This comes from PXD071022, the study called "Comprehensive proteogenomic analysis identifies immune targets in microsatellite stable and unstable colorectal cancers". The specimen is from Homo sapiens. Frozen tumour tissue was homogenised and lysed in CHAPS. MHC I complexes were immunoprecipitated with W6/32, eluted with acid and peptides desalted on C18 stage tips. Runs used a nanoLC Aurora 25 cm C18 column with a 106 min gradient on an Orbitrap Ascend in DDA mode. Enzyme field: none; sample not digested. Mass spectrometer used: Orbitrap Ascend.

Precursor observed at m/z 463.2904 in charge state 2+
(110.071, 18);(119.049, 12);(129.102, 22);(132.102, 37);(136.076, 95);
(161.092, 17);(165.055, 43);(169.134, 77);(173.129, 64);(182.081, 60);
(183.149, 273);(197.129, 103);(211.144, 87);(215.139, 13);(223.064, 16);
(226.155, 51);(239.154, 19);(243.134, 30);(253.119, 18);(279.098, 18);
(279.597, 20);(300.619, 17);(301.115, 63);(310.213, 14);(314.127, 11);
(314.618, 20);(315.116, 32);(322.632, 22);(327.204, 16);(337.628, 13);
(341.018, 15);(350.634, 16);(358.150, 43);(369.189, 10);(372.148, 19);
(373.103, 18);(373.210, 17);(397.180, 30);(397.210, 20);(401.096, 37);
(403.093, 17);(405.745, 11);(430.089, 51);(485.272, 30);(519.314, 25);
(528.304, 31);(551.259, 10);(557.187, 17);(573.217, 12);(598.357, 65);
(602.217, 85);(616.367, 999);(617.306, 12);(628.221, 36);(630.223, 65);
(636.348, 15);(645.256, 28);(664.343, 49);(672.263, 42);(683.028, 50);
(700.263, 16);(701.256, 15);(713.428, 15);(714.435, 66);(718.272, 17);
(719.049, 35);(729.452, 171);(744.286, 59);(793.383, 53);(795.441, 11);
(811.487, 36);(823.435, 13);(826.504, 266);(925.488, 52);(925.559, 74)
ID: VPIPKTGTL (99%)
Mods: none
Precursor error: +2.0 ppm
Share of listed intensity explained: 55%
Bonds covered: 5 of 8
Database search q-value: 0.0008
Protein: Endoglin (ENG, P17813)
Position in protein: 539-547
Observed mass: 924.566 Da
Order not shown by the fragments: K5-T8
Marked peaks: y1 = 132.10; a2 = 169.13; int(PI-CO) = 183.15; b2 = 197.13; int(PI) = 211.14; y2-H2O = 215.14; int(PK) = 226.16; b3 = 310.21; int(PKT) = 327.20; y4-H2O = 373.21; int(PKTGT) = 485.27; y5 = 519.31; y6-H2O = 598.36; y6 = 616.37; y7 = 729.45; y8 = 826.50